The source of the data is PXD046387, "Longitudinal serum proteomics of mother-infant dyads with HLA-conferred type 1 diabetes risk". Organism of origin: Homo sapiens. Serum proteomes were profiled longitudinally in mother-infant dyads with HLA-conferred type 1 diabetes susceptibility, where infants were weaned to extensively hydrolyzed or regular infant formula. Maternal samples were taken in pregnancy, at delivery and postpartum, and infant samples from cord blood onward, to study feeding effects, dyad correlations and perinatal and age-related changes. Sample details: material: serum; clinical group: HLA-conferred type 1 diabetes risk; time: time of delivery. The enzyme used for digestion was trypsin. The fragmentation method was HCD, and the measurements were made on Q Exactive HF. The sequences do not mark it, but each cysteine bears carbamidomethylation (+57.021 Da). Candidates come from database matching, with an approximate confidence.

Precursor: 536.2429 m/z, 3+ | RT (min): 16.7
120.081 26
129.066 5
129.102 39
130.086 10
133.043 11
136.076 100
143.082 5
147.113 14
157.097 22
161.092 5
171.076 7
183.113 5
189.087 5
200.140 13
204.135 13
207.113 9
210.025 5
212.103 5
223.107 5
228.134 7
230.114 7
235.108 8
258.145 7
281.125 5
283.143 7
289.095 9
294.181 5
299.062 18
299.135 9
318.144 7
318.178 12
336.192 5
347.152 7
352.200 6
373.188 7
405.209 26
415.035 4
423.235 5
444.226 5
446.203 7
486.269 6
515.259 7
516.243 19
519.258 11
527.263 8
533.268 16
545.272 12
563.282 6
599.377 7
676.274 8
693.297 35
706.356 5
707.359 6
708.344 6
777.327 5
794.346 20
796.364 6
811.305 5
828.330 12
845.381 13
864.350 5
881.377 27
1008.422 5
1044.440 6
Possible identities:
1) VGATSFYSTCQSNGK - 99%
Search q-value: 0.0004
Taxon: Homo sapiens
Neutral mass: 1605.707 Da
Order not shown by the fragments: V1-G2, T4-F6
Fragment annotation: 136.076 [imm. Y], 129.102 [a2], 693.297 [y6], 881.377 [y8], 120.081 [imm. F], 405.209 [y4], 157.097 [b2], 794.346 [y7], 516.243 [y5-NH3], 533.268 [y5], 147.113 [y1], 200.140 [a3], 204.135 [y2], 318.178 [y3], 545.272 [b6-H2O], 133.043 [imm. C(cam)], 130.086 [y1-NH3], 207.113 [int. SF-CO], 289.095 [int. CQ], 676.274 [y6-NH3], 235.108 [int. SF], 228.134 [b3], 171.076 [int. TS-H2O], 515.259 [y5-H2O], 230.114 [int. GAT], 347.152 [y6++], 563.282 [b6], 1044.440 [y9], 161.092 [int. TS-CO], 189.087 [int. TS], 212.103 [int. GAT-H2O], 129.066 [int. GA], 777.327 [y7-NH3], 864.350 [y8-NH3]